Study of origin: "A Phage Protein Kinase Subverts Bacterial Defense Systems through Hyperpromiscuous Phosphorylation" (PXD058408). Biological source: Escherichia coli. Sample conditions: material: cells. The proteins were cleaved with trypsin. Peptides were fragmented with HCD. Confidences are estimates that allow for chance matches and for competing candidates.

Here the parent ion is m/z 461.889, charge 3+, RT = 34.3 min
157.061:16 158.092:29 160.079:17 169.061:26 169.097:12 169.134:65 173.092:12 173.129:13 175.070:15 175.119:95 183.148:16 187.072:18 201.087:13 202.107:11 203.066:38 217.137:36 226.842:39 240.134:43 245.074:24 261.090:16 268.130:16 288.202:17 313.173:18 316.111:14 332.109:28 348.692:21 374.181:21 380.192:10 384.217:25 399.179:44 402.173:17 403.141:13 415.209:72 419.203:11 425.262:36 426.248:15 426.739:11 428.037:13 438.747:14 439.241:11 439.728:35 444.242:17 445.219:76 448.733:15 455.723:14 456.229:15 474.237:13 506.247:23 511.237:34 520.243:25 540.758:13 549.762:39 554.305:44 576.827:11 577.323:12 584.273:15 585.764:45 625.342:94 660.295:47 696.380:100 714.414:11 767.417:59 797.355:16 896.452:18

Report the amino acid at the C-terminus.
Arginine, R.

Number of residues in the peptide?
13 residues.

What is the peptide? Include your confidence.
EGVSDEAAAEHIR [0.99]

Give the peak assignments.
696.380 is y6, 175.119 is y1, 625.342 is y5, 767.417 is y7, 554.305 is y4, 549.762 is y10++, 203.066 is internal SD, 425.262 is y3, 439.728 is y8-H2O++, 158.092 is y1-NH3, 332.109 is internal SDE, 169.061 is b2-H2O, 506.247 is y9++, 348.692 is y6++, 187.072 is b2, 896.452 is y8, 313.173 is y5++, 288.202 is y2, 268.130 is b3-H2O, 448.733 is y8++, 175.070 is internal SD-CO, 201.087 is internal EA, 540.758 is y10-H2O++, 173.092 is internal EA-CO, 380.192 is internal EHI

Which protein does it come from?
DNA-cytosine methyltransferase (dcm, P0AEE0), residues 150 to 162.

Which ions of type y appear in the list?
y1, y2, y3, y4, y5, y6, y7, y8, y9 and y10.

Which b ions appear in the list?
b2.